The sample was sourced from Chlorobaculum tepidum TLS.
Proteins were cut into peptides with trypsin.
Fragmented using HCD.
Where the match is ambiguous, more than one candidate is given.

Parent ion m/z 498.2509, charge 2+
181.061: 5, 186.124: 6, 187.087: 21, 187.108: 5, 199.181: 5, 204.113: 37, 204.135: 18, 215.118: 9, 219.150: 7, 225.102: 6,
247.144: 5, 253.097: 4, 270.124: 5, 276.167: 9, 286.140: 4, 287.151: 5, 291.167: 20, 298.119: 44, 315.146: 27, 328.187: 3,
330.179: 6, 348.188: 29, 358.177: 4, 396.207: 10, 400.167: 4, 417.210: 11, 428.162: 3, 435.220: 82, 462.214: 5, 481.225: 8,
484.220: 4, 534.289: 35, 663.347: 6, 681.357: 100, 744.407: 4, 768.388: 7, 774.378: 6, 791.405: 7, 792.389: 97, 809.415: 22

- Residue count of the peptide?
  The peptide is 9 residues long.

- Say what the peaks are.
  204.14 [y2 +GK] | 291.17 [y3 +S] | 348.19 [y4 +G] | 435.22 [y5 +S] | 534.29 [y6 +V] | 681.36 [y7 +F] | 809.42 [y8 +Q] | 315.15 [b2 +WQ] | 462.21 [b3 +F] | 186.12 [y2-H2O] | 187.11 [y2-NH3] | 330.18 [y4-H2O] | 417.21 [y5-H2O] | 663.35 [y7-H2O] | 791.41 [y8-H2O] | 792.39 [y8-NH3] | 396.21 [y8-H2O++] | 298.12 [b2-NH3] | 287.15 [a2] | 219.15 [internal FV-CO] | 247.14 [internal FV]

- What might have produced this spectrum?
  1) WQFVSGSGK (firm, 99%)